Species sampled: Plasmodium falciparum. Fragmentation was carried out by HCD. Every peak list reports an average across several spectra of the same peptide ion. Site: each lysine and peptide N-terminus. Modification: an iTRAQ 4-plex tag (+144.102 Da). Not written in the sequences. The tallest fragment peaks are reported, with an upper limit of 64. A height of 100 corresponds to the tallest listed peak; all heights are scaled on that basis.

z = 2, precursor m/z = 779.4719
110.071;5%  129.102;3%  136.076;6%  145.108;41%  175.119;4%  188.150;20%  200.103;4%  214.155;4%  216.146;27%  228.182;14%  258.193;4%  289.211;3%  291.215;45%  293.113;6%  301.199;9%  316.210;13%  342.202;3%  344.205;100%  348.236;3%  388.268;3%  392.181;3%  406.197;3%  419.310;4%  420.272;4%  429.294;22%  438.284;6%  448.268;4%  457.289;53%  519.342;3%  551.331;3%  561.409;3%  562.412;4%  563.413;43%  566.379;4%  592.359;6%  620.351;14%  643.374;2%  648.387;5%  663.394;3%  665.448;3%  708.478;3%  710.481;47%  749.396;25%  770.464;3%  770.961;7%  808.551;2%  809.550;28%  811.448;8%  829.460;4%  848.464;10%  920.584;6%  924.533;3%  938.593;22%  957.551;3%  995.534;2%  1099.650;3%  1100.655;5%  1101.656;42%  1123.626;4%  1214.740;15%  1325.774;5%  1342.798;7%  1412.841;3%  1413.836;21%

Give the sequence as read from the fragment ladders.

Precursor m/z = 779.4719, charge = 2+, neutral mass = 1556.929 Da.

y series, reading in from the C-terminus, initial value water plus a proton (19.018):
y1 291.215: +272.197 = K(+144.10)
y2 563.413: +272.198 = K(+144.10)
y3 710.481: +147.068 = F
y4 809.550: +99.069 = V
y5 938.593: +129.043 = E
y6 1101.656: +163.063 = Y
y7 1214.740: +113.084 = L/I
y8 1342.798: +128.058 = Q
Whole peptide (MH+) minus the last y ion: 215.14 = A with the terminal +144.10

b ions: N-terminus first, starting mass one proton (1.007):
b1 216.146: +215.139 = A with the terminal +144.10
b2 344.205: +128.059 = Q
b3 457.289: +113.084 = L/I
b4 620.351: +163.062 = Y
b5 749.396: +129.045 = E
b6 848.464: +99.068 = V
b7 995.534: +147.070 = F
What is left from the last b ion to MH+ less water: 544.39 = a gap consistent with K(+144.10) + K(+144.10)

For the matched peptide, AQIYEVFKK, the calculated mass is 1556.929 Da. Telling L from I takes more than these masses.

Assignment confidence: confident
Matched peaks: immonium Y (136.076), cleaved tag (145.108), a1 (188.150), b1 (216.146), y1 (291.215), internal YE (293.113), a2 (316.210), b2 (344.205), internal YEV (392.181), internal IYE (406.197), internal FK (420.272), a3 (429.294), b3 (457.289), internal VFK (519.342), y6^2 (551.331), y2 (563.413), a4 (592.359), b4 (620.351), internal EVFK (648.387), y8-NH3^2 (663.394), y3 (710.481), b5 (749.396), prec-H2O^2 (770.464), prec-NH3^2 (770.961), y4 (809.550), b6 (848.464), y5-H2O (920.584), y5 (938.593), b7 (995.534), y6 (1101.656), y7 (1214.740), y8-NH3 (1325.774), y8 (1342.798)